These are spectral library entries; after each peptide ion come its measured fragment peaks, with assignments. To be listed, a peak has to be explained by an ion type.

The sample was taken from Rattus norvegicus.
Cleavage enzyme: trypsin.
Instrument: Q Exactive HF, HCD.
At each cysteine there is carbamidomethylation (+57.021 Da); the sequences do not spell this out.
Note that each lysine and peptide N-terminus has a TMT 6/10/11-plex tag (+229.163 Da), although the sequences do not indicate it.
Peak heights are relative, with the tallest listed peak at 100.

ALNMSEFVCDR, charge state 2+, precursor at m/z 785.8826
120.081	27	imm. F
175.119	99	y1
230.171	100	tag ion
273.213	24	a1
301.208	47	b1
414.292	27	b2
433.152	18	y3-NH3
528.334	21	b3
659.374	15	b4
696.316	21	y5
776.874	17	precursor-H2O²⁺
777.366	41	precursor-NH3²⁺
875.448	31	b6
1022.523	29	b7
1121.598	19	b8
1157.469	22	y9
1270.553	25	y10
1396.629	25	b10
Certainty: high, 99%